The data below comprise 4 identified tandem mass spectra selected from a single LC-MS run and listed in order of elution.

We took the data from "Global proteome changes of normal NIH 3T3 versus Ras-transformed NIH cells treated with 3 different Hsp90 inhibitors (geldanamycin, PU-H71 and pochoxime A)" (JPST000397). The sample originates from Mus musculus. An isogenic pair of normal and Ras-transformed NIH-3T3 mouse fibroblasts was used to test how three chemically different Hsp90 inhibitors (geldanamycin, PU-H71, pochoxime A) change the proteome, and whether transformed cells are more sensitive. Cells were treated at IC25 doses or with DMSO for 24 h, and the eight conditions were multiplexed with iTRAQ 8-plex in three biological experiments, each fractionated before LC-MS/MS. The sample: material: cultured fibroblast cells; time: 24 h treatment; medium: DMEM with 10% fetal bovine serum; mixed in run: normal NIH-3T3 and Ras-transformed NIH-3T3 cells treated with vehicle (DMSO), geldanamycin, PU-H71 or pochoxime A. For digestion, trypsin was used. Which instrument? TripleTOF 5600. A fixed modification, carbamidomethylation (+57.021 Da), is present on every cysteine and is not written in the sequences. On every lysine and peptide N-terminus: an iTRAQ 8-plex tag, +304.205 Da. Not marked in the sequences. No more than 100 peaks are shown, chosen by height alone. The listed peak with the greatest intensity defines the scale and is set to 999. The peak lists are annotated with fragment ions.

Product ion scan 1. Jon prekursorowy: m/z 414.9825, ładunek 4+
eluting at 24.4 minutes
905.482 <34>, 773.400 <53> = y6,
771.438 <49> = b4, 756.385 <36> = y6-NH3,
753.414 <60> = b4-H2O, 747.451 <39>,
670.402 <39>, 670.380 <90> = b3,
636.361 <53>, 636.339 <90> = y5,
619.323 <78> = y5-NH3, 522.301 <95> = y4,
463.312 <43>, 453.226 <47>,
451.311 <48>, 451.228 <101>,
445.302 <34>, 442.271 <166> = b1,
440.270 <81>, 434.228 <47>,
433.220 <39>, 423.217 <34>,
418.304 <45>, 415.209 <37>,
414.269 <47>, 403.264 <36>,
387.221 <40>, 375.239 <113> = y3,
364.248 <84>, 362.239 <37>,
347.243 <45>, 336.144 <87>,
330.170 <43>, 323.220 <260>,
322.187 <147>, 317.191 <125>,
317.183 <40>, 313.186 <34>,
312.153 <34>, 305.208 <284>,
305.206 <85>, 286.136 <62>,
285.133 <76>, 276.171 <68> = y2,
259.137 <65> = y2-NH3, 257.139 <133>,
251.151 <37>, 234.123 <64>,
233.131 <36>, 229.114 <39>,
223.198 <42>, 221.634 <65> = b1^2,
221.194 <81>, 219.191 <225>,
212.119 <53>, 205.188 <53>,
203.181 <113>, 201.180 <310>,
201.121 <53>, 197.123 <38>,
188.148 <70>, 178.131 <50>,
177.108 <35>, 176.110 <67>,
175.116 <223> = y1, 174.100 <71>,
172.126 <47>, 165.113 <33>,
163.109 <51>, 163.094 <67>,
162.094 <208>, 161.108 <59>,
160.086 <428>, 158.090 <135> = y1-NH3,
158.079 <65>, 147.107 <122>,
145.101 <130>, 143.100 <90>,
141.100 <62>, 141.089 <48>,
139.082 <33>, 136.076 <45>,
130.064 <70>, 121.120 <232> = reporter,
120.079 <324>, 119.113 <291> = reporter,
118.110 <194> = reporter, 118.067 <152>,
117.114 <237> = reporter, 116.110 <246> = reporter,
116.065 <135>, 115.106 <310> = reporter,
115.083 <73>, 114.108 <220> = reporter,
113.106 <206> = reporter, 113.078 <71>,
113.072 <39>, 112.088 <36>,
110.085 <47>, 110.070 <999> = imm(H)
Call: HLDTLHNFVTR [99%]
Formula: C67[13C]7H117N22[15N]O20
Share of listed intensity explained: 41%
Protein: Dystonin (Dst, Q91ZU6)
Protein positions: 697-707
Organism: Mus musculus

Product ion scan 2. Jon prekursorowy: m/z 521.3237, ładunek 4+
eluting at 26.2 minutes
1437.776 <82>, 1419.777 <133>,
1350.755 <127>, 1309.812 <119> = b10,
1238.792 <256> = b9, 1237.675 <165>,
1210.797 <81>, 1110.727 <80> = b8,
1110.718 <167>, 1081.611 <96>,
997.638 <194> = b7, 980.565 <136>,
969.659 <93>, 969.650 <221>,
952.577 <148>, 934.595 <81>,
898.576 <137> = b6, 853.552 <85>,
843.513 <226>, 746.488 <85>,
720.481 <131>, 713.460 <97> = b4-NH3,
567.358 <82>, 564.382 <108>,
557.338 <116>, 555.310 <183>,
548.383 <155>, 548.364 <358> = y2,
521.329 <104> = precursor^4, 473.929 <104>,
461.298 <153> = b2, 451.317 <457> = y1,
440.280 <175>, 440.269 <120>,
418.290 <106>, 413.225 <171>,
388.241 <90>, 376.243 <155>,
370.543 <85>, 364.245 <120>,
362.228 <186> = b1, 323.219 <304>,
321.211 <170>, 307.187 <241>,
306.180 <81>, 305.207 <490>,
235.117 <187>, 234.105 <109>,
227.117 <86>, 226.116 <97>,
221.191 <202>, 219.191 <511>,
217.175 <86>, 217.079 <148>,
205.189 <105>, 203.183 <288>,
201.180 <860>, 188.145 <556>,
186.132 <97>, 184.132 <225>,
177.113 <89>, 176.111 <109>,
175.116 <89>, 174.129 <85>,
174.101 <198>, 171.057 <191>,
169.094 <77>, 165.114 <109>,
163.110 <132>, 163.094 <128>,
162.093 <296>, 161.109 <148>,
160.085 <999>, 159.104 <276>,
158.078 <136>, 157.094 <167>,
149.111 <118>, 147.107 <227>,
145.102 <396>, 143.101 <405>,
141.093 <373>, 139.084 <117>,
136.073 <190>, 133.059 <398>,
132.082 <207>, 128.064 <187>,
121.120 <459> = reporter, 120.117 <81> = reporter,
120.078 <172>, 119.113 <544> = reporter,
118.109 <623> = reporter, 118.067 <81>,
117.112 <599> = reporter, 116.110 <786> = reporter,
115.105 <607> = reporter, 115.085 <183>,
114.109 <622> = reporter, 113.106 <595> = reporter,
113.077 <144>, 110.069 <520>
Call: GVLRPAVLQAPQPK [90%]
Formula: C81[13C]14H164N26[15N]2O23
Share of listed intensity explained: 31%
Protein: Ran-binding protein 3 (Ranbp3, Q9CT10)
Protein positions: 97-110
Organism: Mus musculus

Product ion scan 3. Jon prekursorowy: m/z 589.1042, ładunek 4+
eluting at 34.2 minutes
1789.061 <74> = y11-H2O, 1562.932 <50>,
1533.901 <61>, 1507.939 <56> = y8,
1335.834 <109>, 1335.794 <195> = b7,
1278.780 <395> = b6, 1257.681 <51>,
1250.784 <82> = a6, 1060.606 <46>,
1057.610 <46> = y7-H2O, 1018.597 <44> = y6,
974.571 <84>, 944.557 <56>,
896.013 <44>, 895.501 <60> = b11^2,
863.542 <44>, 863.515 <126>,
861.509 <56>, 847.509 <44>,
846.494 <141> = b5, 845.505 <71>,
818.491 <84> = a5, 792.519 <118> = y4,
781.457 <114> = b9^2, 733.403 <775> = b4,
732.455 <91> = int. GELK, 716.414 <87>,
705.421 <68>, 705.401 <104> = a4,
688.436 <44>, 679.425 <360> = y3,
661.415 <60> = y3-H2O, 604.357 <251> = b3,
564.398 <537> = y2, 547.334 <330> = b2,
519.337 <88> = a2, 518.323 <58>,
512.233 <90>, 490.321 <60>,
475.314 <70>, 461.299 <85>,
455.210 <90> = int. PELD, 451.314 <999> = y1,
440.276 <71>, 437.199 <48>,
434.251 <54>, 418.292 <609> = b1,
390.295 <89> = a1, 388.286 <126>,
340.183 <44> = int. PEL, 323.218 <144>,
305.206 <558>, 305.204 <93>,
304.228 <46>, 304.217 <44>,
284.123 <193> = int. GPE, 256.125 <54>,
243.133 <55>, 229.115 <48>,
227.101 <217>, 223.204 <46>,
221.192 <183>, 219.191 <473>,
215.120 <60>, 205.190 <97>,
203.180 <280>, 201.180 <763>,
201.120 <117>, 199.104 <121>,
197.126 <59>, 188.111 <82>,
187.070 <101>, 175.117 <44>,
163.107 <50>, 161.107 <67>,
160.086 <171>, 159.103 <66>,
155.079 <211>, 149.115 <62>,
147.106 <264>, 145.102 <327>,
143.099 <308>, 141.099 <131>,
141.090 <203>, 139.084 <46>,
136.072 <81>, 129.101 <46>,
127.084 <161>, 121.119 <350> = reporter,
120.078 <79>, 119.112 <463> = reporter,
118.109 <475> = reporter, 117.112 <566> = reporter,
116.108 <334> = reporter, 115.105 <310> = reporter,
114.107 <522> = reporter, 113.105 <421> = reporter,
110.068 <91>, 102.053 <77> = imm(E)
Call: IEGELKGPELDLK [99%]
Formula: C85[13C]21H181N24[15N]3O31
Share of listed intensity explained: 55%
Protein: AHNAK nucleoprotein (Ahnak, E9Q616)
Protein positions: 2321-2333
Organism: Mus musculus

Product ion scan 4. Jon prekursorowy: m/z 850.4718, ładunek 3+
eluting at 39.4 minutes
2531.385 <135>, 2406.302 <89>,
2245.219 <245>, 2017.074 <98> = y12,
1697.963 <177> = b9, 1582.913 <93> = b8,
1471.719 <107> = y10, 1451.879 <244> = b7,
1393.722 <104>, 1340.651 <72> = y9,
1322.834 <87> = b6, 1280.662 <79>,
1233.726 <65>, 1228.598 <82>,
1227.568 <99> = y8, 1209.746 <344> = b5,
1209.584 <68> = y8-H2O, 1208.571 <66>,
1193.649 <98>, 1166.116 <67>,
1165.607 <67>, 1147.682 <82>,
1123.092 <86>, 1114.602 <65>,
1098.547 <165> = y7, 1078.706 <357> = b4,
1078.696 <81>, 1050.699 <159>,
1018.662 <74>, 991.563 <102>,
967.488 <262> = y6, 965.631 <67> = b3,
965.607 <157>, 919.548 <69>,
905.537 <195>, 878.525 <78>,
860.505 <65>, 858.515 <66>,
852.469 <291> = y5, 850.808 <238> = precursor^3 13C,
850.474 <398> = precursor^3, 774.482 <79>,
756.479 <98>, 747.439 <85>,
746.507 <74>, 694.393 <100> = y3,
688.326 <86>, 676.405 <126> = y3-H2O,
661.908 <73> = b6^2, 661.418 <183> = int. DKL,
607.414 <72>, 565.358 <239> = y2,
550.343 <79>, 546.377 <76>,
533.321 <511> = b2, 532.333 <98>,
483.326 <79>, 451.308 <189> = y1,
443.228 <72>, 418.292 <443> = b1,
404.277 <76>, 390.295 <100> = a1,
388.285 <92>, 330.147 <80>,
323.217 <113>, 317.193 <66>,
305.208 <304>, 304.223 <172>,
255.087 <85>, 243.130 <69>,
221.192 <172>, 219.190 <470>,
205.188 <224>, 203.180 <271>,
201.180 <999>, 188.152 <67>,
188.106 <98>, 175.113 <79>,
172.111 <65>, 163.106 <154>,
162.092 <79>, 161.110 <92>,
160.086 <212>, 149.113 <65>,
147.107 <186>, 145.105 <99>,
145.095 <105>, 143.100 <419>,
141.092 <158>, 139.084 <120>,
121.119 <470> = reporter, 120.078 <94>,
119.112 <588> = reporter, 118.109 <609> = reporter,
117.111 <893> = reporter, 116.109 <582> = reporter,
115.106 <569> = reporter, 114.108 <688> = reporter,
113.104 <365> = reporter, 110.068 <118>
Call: IDKLMIEMDGTENK [99%]
Formula: C89[13C]21H189N26[15N]3O34S2
Share of listed intensity explained: 53%